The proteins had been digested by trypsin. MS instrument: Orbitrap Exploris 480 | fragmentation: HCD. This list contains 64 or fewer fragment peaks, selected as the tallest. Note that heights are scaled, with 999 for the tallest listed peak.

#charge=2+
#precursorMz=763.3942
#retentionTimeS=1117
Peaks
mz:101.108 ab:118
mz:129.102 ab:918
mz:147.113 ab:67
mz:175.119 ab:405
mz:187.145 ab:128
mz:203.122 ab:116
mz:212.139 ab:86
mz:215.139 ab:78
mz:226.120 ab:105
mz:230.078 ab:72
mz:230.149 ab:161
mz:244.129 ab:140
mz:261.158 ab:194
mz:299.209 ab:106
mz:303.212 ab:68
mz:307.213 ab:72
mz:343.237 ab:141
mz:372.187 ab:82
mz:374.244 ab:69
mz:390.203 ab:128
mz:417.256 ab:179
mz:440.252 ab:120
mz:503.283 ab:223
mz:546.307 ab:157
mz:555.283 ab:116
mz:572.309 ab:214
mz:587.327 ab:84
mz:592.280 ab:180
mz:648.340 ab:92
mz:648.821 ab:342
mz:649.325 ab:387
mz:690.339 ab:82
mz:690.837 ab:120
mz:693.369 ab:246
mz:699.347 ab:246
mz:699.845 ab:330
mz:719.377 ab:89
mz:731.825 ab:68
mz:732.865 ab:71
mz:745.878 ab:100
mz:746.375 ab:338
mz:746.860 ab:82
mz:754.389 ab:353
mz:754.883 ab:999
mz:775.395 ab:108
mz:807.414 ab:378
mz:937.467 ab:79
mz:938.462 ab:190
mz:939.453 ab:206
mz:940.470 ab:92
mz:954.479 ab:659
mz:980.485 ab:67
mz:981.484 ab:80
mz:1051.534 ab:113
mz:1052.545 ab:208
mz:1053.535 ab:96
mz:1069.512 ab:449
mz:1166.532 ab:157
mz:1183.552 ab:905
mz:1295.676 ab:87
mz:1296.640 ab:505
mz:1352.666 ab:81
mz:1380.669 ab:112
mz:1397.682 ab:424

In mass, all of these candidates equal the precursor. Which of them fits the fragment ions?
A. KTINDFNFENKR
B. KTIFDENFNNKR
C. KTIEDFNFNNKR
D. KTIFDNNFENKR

The answer is A.

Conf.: very strong, 99%
Explained peaks:
  175.119 y1 +R
  303.212 y2 +K
  417.256 y3 +N
  546.307 y4 +E
  693.369 y5 +F
  807.414 y6 +N
  954.479 y7 +F
  1069.512 y8 +D
  1183.552 y9 +N
  592.280 y9 2+
  1296.640 y10 +I
  648.821 y10 2+
  1397.682 y11 +T
  699.347 y11 2+
  230.149 b2 +KT
  343.237 b3 +I
  572.309 b5 +ND
  719.377 b6 +F
  980.485 b8 +NF
  937.467 y7-NH3
  1166.532 y9-NH3
  1380.669 y11-NH3
  690.339 y11-H2O 2+
  690.837 y11-NH3 2+
  212.139 b2-H2O
  440.252 b4-NH3
  555.283 b5-NH3
  101.108 a1
  754.389 prec-H2O 2+
  754.883 prec-NH3 2+
  187.145 int(TI-CO)
  215.139 int(TI)
  230.078 int(ND)
  372.187 int(ENK)
  649.325 y10 2+ iso1
  699.845 y11 2+ iso1
  981.484 b8 iso1